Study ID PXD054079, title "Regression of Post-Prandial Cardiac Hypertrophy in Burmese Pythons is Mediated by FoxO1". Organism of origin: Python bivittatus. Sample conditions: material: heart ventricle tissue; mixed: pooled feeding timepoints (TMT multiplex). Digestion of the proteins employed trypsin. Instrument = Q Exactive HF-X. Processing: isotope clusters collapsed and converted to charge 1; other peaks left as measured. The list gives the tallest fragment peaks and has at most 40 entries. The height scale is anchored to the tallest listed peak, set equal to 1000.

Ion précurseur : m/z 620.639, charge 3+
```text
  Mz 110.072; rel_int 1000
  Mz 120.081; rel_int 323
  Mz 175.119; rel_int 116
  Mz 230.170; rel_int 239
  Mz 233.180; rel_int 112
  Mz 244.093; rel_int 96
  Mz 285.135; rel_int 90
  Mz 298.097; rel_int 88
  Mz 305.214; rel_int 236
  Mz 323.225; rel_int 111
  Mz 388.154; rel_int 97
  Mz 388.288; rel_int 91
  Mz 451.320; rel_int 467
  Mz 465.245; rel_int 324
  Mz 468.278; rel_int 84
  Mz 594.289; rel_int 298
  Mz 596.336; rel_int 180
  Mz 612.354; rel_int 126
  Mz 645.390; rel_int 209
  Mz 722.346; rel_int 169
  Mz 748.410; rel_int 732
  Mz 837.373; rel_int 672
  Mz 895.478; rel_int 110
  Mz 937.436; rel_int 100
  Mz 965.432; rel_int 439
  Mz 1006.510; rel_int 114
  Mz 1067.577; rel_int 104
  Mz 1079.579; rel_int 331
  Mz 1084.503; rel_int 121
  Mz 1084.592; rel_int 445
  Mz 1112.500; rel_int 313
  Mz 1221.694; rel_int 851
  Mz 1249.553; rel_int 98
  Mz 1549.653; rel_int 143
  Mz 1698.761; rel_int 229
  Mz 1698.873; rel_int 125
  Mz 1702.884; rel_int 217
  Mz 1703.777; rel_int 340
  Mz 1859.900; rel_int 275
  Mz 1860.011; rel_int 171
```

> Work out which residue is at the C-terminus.
The residue is lysine (K).

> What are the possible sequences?
[+304.2071]-C[+57.0215]EQDQFHC[+57.0215]K[+304.2071] (confidence 99%)

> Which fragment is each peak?
y1 451.320
y3 748.410
y4 895.478
b1 465.245
b2 594.289
b3 722.346
b4 837.373
b5 965.432
b6 1112.500
b7 1249.553
y5-17 1006.510
a5 937.436
a6 1084.503
prec 1859.900
int QD 244.093
int FH 285.135
int HC[+57.0215] 298.097
Imm-H 110.072
Imm-F 120.081
intact tag 305.214